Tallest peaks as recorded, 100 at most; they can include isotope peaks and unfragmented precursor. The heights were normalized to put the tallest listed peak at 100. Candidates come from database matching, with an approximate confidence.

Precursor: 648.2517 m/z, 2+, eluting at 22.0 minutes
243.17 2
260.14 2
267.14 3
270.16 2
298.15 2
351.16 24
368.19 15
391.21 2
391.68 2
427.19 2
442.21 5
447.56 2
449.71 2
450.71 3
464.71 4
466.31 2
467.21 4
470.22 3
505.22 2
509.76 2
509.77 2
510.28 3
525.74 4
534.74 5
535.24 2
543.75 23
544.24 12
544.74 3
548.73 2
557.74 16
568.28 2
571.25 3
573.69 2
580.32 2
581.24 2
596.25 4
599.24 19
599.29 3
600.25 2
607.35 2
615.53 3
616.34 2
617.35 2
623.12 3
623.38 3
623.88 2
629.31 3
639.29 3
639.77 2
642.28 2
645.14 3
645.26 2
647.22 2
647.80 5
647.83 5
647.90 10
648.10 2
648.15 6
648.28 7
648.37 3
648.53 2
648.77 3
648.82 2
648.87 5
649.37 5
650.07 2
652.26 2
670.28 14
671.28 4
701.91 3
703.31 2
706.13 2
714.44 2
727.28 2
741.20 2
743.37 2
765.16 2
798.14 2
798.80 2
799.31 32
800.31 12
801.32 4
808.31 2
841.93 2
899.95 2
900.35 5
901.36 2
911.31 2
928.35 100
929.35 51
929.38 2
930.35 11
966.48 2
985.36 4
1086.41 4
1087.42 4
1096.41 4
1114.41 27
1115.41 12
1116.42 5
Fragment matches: 368.19 = y_2, 470.22 = b_4, 599.24 = b_5, 670.28 = b_6, 799.31 = b_7, 928.35 = b_8, 1114.41 = b_9, 557.74 = b_9²⁺, 351.16 = y_2-NH3, 808.31 = y_6-H2O, 581.24 = b_5-H2O, 652.26 = b_6-H2O, 911.31 = b_8-NH3, 1096.41 = b_9-H2O, 442.21 = a_4, 571.25 = a_5, 642.28 = a_6, 671.28 = b_6 isotope, 800.31 = b_7 isotope, 929.35 = b_8 isotope, 1115.41 = b_9 isotope
Ranked matches:
  SNMHEAEEWY (prob. 0.99)
Elemental formula: C56H74N14O20S | Theoretical neutral mass: 1294.4925 Da | Error: -2.8 ppm | Matched intensity: 57% | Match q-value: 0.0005 | Protein match: Glial fibrillary acidic protein (GFAP, P14136) | Species: Homo sapiens | Observed mass: 1294.489 Da

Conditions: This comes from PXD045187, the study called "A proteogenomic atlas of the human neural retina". The material is from Homo sapiens. Recorded for this sample: material: neural retina; clinical group: healthy (no visual impairment). Enzyme used for proteolysis: chymotrypsin. Instrument = timsTOF Pro 2. Fragment tolerance: 0.5 m/z.